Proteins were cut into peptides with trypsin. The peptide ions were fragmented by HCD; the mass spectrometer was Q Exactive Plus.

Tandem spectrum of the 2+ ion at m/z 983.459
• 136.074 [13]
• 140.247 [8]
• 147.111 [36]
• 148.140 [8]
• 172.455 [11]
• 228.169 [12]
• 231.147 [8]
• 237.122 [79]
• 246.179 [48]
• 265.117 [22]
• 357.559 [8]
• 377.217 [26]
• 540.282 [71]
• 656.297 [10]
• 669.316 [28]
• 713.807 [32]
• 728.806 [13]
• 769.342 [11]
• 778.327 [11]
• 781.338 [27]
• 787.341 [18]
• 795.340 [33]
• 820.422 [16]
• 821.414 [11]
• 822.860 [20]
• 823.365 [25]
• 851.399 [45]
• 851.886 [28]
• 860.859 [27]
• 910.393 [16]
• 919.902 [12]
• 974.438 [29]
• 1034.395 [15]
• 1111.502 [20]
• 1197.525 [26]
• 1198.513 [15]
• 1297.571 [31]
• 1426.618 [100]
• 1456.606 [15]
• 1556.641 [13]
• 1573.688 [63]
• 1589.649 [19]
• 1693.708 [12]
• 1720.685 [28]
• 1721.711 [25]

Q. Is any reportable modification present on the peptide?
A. No modification to report.

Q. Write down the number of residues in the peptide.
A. Number of residues: 16.

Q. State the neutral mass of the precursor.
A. The calculation (m/z − 1.00728) × 2 returns 1964.903 Da.

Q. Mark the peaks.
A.
y1 147.111
y2 246.179
y3 377.217
y6 769.342
y9 1111.502
y11 1297.571
y13 1573.688
y13^2+ 787.341
y14^2+ 851.399
b2 265.117
b4 540.282
b5 669.316
b10 1197.525
b11^2+ 656.297
b12 1426.618
b12^2+ 713.807
b13 1589.649
b13^2+ 795.340
b14 1720.685
b14^2+ 860.859
b15^2+ 910.393
y2-18 228.169
y13-17 1556.641
y13-18^2+ 778.327
a2 237.122
precursor-18^2+ 974.438
imm. Y 136.074

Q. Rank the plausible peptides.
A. TYKFEGEARDNDYMVK
ID confidence: almost certain
Competing matches: -

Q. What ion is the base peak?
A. The signal at m/z 1426.618 corresponds to b12, namely the first 12 residues (TYKFEGEARDND), charge 1+.

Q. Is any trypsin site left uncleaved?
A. The number of missed sites is 2: after K3 and R9.